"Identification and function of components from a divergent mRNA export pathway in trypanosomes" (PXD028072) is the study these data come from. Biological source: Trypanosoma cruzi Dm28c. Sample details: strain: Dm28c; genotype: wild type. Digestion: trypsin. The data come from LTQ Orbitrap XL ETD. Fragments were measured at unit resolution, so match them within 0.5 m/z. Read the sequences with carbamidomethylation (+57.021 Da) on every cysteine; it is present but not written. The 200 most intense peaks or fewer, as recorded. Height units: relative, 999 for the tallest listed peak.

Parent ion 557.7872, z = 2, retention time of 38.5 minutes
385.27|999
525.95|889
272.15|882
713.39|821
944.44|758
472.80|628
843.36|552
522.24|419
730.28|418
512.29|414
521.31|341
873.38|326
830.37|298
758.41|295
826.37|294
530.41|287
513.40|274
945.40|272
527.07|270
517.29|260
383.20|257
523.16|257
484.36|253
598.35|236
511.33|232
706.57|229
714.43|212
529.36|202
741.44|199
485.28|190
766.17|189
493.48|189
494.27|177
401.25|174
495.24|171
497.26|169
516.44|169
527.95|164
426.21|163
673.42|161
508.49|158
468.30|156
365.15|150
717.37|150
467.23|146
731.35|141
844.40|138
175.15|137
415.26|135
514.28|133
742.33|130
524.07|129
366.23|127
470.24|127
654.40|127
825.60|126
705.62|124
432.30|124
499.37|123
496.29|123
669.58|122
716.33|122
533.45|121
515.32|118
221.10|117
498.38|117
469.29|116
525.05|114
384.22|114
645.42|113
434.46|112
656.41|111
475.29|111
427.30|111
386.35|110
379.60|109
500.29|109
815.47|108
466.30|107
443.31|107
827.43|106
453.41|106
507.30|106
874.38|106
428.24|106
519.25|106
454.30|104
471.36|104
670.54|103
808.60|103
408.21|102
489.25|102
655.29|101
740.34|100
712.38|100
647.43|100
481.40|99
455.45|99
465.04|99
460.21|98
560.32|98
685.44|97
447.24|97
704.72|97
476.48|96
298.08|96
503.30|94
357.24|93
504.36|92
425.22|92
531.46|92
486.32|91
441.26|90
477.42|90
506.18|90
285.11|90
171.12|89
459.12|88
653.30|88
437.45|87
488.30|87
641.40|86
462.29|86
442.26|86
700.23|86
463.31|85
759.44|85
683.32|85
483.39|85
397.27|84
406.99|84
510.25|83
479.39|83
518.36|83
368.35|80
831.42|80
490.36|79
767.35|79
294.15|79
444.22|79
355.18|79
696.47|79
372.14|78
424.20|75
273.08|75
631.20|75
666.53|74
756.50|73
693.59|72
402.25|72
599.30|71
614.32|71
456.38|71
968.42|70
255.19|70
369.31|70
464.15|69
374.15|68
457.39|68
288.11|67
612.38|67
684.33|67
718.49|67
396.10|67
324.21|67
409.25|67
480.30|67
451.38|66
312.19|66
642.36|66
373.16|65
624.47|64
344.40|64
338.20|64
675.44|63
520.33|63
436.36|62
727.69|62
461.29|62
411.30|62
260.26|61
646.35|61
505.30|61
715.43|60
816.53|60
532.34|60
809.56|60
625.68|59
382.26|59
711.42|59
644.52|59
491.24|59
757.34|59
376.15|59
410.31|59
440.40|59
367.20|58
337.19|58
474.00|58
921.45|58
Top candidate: AVADCNVLPR (0.99)
Mods: only the fixed ones; Formula: C46H79N15O15S; Mass error: -0.2 ppm; Share of listed intensity explained: 27%; Bonds covered: 9 of 9; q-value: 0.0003; Protein match: Sperm-associated antigen 6 (TCDM_09750, V5D560); Protein positions: 373-382; Organism: Trypanosoma cruzi
Peak labels:
175.15 y1
272.15 y2
385.27 y3
484.36 y4
598.35 y5
758.41 y6
873.38 y7
944.44 y8
472.80 y8^2
522.24 y9^2
171.12 b2
357.24 b4
631.20 b6
730.28 b7
843.36 b8
466.30 y4-H2O
826.37 b8-NH3
386.35 y3 iso1
599.30 y5 iso1
731.35 b7 iso1
759.44 y6 iso1
827.43 b8-NH3 iso1
844.40 b8 iso1
874.38 y7 iso1
945.40 y8 iso1